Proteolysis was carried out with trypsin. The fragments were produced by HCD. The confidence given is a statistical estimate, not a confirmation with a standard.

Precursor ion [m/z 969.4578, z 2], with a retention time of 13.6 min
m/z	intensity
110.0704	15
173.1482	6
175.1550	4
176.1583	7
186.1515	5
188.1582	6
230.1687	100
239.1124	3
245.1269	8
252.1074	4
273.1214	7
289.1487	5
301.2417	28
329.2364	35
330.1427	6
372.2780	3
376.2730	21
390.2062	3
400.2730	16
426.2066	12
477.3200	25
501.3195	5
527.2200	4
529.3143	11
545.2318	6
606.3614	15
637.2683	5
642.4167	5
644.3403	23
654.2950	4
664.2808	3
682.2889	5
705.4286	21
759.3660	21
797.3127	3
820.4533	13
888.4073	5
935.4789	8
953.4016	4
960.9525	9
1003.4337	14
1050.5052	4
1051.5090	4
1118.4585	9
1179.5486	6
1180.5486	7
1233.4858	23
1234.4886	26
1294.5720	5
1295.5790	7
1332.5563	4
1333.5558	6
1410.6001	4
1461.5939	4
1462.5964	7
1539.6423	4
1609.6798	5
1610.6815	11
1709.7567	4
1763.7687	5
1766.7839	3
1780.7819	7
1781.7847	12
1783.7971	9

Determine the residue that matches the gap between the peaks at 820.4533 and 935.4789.
Spacing 115.0256 -> aspartate (D), residue mass 115.0269.

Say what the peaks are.
y1 (376.2730) | y2 (477.3200) | y3 (606.3614) | y4 (705.4286) | y5 (820.4533) | y6 (935.4789) | y7 (1050.5052) | y8 (1179.5486) | y9 (1294.5720) | y12 (1609.6798) | b1 (329.2364) | b2 (400.2730) | b3 (529.3143) | b4 (644.3403) | b5 (759.3660) | b6 (888.4073) | b7 (1003.4337) | b8 (1118.4585) | b9 (1233.4858) | b10 (1332.5563) | b11 (1461.5939) | a1 (301.2417) | a2 (372.2780) | a3 (501.3195) | parent-17^2 (960.9525) | cleaved tag (230.1687) | y7 13C (1051.5090) | y8 13C (1180.5486) | b9 13C (1234.4886) | y9 13C (1295.5790) | b10 13C (1333.5558) | b11 13C (1462.5964)

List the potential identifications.
[TMT6plex]-VAEDDEDDDVETK[TMT6plex] (0.99)

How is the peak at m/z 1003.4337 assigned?
The annotation at m/z 1003.4337 is b7, which stands for the first 7 residues (VAEDDED), charge 1+.